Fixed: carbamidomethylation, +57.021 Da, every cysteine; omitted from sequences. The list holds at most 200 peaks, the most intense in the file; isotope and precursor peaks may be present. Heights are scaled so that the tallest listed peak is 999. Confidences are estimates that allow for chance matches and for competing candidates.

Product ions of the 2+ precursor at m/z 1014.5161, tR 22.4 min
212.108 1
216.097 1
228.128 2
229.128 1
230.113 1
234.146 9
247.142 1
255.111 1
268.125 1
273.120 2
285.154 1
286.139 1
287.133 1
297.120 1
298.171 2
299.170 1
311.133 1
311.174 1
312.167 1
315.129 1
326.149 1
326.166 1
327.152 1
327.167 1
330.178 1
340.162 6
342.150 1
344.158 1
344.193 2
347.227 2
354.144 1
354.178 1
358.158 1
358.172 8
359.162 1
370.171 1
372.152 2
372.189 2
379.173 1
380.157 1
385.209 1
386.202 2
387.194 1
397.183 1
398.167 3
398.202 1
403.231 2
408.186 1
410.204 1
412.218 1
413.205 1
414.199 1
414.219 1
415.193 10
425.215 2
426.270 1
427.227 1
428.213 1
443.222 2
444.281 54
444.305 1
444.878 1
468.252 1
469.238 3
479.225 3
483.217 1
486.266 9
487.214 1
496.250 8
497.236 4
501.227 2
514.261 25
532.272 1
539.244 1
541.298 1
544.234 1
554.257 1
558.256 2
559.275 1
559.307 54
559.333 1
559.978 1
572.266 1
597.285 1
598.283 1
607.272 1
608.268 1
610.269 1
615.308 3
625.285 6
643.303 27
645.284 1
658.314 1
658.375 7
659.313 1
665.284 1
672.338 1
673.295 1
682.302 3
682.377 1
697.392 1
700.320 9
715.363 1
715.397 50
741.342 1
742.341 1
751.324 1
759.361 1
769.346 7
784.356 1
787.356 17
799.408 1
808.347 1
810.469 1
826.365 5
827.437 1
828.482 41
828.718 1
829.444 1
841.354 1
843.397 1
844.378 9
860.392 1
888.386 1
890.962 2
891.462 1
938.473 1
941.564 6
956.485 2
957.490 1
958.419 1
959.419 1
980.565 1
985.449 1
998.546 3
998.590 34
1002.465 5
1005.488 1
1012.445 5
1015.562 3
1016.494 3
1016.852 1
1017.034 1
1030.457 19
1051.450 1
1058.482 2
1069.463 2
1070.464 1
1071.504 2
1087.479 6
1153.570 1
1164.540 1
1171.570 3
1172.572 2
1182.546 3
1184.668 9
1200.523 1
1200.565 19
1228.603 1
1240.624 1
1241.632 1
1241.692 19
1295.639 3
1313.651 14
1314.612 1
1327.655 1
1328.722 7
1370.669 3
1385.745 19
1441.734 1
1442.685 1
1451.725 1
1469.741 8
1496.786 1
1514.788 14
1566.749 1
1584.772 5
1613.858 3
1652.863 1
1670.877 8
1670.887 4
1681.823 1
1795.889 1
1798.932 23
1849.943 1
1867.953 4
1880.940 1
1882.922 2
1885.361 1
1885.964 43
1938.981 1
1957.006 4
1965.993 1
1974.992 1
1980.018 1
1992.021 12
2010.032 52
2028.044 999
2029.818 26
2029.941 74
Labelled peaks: 234.15 y2; 347.23 y3; 444.28 y4; 559.31 y5; 658.38 y6; 715.40 y7; 828.48 y8; 941.56 y9; 998.59 y10; 1184.67 y11; 1241.69 y12; 1328.72 y13; 1385.75 y14; 1514.79 y15; 1613.86 y16; 1670.88 y17; 1798.93 y18; 1885.96 y19; 1957.01 y20; 230.11 b3; 358.17 b4; 415.19 b5; 514.26 b6; 643.30 b7; 700.32 b8; 787.36 b9; 844.38 b10; 1030.46 b11; 1087.48 b12; 1200.57 b13; 1313.65 b14; 1370.67 b15; 1469.74 b16; 1584.77 b17; 1681.82 b18; 426.27 y4-H2O; 541.30 y5-H2O; 697.39 y7-H2O; 810.47 y8-H2O; 1496.79 y15-H2O; 1652.86 y17-H2O; 890.96 y18-H2O++; 1867.95 y19-H2O; 1938.98 y20-H2O; 340.16 b4-H2O; 397.18 b5-H2O; 398.17 b5-NH3; 496.25 b6-H2O; 497.24 b6-NH3; 769.35 b9-H2O; 826.37 b10-H2O; 1012.45 b11-H2O; 1069.46 b12-H2O; 1182.55 b13-H2O; 1295.64 b14-H2O; 1451.73 b16-H2O; 1566.75 b17-H2O; 330.18 a4; 486.27 a6; 615.31 a7; 759.36 a9; 1002.47 a11; 1172.57 a13; 1441.73 a16; 2028.04 precursor; 255.11 int(SQG-H2O); 273.12 int(SQG); 285.15 int(QGV); 286.14 int(GVE); 287.13 int(ASQ); 344.16 int(ASQG); 372.19 int(SQGV); 385.21 int(LGVD); 413.21 int(DPIS); 414.20 int(QGVE); 891.46 y18-H2O++ M+1; 1070.46 b12-H2O M+1
Proposed sequence: AASQGVEGSGWGILGVDPISK
P(correct): 0.99
Runners-up: none found
Elemental formula: C89H142N24O30
Calculated mass: 2027.0324 Da
Precursor mass error: -7.3 ppm
Explained intensity: 85%
Backbone bonds with an ion: 19 of 20
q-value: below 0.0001
Protein match: Superoxide dismutase (Amuc_1592, B2ULM5)
Residues: 129-149
Protein's organism: Akkermansia muciniphila
Measured neutral mass: 2027.018 Da

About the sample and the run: Species of origin: Akkermansia muciniphila ATCC BAA-835. Sample conditions: strain: ATCC BAA-835; treatment: monoculture; medium: BHI base medium; material: cell pellet; time: 24 h. Protease: trypsin. For these measurements the instrument was timsTOF Pro.